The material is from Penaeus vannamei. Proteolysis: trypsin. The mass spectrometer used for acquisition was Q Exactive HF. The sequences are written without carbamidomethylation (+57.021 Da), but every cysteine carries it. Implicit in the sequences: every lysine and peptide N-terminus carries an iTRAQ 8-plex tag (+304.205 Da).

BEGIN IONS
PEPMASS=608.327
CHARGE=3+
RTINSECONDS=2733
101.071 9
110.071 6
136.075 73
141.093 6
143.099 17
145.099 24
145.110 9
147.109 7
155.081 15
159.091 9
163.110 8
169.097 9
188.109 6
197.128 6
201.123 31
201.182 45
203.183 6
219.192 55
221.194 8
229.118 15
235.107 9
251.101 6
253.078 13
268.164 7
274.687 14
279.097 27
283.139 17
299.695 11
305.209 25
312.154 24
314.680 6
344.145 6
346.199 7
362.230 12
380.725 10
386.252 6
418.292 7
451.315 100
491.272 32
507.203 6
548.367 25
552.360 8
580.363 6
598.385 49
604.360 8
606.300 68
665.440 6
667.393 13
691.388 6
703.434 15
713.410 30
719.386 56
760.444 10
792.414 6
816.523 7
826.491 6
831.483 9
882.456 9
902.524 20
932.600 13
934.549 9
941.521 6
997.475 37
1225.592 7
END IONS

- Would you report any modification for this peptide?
  Yes. Modification list: deamidation on N3.

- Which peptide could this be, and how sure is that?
  1. GEN[+0.9840]IYDLDFK, probability 99%

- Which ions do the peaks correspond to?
  y1 at 451.315 | y2 at 598.385 | y2^2 at 299.695 | y3 at 713.410 | y4 at 826.491 | y5 at 941.521 | b1 at 362.230 | b2 at 491.272 | b3 at 606.300 | b4 at 719.386 | b5 at 882.456 | b6 at 997.475 | b8 at 1225.592 | a4 at 691.388 | int N[+0.9840]I-CO at 201.123 | int N[+0.9840]I at 229.118 | int YD-CO at 251.101 | int YD at 279.097 | int DLD at 344.145 | int N[+0.9840]IYD at 507.203 | immonium Y at 136.075 | intact tag at 305.209

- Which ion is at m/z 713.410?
  Peak at m/z 713.410, assigned y3: the last 3 residues (DFK), charge 1+.